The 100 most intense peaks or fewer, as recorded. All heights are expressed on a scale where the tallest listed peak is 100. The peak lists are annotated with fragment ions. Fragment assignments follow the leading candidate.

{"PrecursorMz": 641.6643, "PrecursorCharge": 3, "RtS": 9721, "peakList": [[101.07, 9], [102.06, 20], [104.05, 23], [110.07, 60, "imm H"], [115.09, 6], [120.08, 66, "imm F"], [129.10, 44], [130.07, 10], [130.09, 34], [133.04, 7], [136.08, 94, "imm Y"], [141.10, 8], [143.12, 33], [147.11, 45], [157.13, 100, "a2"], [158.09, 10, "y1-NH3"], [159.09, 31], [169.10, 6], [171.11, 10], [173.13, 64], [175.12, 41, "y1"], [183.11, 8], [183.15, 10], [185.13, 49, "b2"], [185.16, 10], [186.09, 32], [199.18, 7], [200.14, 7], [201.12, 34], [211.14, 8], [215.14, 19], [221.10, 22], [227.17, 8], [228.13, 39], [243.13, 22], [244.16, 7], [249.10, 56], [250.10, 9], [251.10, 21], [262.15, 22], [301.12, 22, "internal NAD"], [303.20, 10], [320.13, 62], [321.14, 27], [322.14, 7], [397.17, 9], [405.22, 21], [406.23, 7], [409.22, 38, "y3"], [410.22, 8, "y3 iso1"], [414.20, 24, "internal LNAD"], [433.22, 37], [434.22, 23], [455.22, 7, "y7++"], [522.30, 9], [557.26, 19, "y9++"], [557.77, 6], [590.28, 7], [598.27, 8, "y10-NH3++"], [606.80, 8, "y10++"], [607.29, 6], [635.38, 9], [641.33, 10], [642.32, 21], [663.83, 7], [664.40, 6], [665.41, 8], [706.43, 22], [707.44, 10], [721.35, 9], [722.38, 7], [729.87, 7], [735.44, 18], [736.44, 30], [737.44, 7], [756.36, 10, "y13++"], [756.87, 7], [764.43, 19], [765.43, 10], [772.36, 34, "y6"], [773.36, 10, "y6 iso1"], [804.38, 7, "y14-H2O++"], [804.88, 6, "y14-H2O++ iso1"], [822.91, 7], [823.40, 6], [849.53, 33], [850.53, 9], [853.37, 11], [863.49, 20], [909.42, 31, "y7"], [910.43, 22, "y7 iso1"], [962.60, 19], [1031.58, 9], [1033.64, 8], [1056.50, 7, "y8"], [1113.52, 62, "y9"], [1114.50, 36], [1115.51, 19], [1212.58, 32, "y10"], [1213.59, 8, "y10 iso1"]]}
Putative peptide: ALLNADLVGFHTFDYAR
Match confidence: almost certain, 99%
Theoretical neutral mass: 1921.9686 Da | Mass error: +1.3 ppm | Share of listed intensity explained: 37% | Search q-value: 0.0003 | Residues the ladder does not order: A1-L2, L3-N4, A5-L7, T12-D14, Y15-A16

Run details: Digestion enzyme: trypsin. For these measurements the instrument was Q Exactive.